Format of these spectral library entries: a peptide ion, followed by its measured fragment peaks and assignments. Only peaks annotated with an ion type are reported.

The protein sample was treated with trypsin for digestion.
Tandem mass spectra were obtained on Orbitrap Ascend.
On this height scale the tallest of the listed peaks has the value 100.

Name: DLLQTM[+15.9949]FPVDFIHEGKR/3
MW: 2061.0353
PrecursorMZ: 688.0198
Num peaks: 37
120.081 16 F immonium
175.119 25 y1
199.180 48 int(LL-28)
201.123 100 a2
227.176 19 int(LL)
229.118 56 b2
242.149 19 int(LQ)
249.090 12 int(TM[+15.9949])
313.672 9 y5^2
314.207 9 a3
342.202 19 b3
360.235 10 y3
459.224 8 int(FPVD)
489.276 11 y4
574.284 8 y14^3
574.620 9 y14^3 M+1
599.323 52 y10^2
611.981 23 y15^3
626.336 24 y5
672.856 49 y11^2
682.018 16 p-18^3
682.346 24 p-17^3
714.376 7 y12-64^2
737.371 11 y12-18^2
739.419 10 y6
746.375 35 y12^2
764.897 12 y13-64^2
796.898 88 y13^2
852.414 44 y14-17^2
860.927 45 y14^2
886.489 16 y7
908.461 7 y15-18^2
917.471 24 y15^2
917.969 33 y15^2 M+1
1001.520 19 y8
1100.582 11 y9
1197.637 54 y10
Match confidence: 99%

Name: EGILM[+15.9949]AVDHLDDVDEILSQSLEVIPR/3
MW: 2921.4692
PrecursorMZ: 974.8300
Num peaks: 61
173.129 4 int(LS-28)
175.119 19 y1
201.123 5 int(LS)
216.098 5 int(SQ)
245.077 8 int(DE)
255.146 5 y2-17
272.172 98 y2
300.156 7 b3
303.129 4 int(SQS)
358.162 8 int(DEI)
385.256 50 y3
395.229 4 b4-18
416.214 3 int(LSQS)
484.324 21 y4
542.265 5 b5-18
613.306 4 b6-18
613.366 36 y5
654.302 6 b12-18^2
663.305 14 b12^2
703.834 4 b13-18^2
712.839 8 b13^2
726.451 25 y6
761.348 6 b14-18^2
770.352 28 b14^2
813.483 50 y7
825.866 7 b15-18^2
834.874 60 b15^2
891.417 20 b16^2
924.520 8 y8-17
941.543 34 y8
947.960 9 b17^2
968.824 4 p-18^3
982.474 5 b9
991.480 5 b18^2
1010.566 6 y9-18
1028.573 100 y9
1039.547 4 y18^2
1055.504 4 b19^2
1090.011 8 b20-18^2
1095.545 6 b10
1099.019 7 b20^2
1124.640 3 y10-17
1141.659 58 y10
1192.574 3 b11-18
1210.573 7 b11
1220.085 7 b22^2
1220.584 17 b22^2 M+1
1254.748 8 y11
1269.613 7 b23^2
1307.595 6 b12-18
1325.603 9 b12
1383.788 4 y12
1406.656 10 b13-18
1424.675 16 b13
1498.814 7 y13
1539.704 11 b14
1650.732 6 b15-18
1668.742 21 b15
1763.817 5 b16-18
1781.822 20 b16
1894.917 11 b17
Match confidence: 99%